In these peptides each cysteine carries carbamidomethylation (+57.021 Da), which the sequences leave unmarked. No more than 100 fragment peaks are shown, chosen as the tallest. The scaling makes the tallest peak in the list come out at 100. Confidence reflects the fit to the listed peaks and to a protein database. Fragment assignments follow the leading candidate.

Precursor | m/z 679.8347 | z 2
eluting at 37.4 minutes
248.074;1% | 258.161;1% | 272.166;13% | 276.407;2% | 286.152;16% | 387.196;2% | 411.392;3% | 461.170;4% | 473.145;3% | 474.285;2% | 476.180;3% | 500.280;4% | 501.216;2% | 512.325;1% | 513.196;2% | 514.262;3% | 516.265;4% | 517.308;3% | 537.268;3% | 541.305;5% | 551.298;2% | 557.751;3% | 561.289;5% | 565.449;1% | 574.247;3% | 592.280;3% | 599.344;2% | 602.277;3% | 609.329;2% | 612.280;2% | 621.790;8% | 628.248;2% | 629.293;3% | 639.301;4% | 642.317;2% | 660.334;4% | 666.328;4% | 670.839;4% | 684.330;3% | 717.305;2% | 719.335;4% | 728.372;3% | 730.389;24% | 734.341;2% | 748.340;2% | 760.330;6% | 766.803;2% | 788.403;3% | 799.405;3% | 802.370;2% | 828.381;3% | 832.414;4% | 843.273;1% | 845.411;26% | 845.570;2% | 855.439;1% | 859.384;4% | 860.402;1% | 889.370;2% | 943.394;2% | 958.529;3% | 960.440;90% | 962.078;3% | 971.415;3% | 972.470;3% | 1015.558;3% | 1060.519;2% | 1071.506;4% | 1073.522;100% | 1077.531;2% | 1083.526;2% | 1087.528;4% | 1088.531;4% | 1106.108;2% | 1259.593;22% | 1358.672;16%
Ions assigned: 272.17 = y2, 387.20 = y3, 500.28 = y4, 599.34 = y5, 730.39 = y6, 845.41 = y7, 960.44 = y8, 1073.52 = y9, 537.27 = y9++, 1259.59 = y10, 286.15 = b2, 514.26 = b4, 629.29 = b5, 760.33 = b6, 859.38 = b7, 972.47 = b8, 828.38 = y7-NH3, 943.39 = y8-NH3, 621.79 = y10-NH3++, 258.16 = a2, 670.84 = precursor-H2O++, 1358.67 = precursor, 461.17 = internal DDMV
Candidates:
1) VWLDDMVLDPR (confidence 99%)
Mods: none | Elemental formula: C61H95N15O18S | Precursor mass error: -11.2 ppm | Matched intensity: 72% | Backbone bonds with an ion: 9 of 10 | Source protein: Mitochondrial import inner membrane translocase subunit TIM54 (PDIGIT_LOCUS1197, A0A9W4XDX6) | Taxon: Periconia digitata

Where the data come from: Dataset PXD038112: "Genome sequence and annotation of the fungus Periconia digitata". The sample derives from Periconia digitata. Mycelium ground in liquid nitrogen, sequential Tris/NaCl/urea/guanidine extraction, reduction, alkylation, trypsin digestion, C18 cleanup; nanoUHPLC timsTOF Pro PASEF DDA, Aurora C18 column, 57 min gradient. The sample: strain: Y3 (CNCM I-4278); material: mycelium. For digestion, trypsin was used. Instrument for these spectra: timsTOF Pro.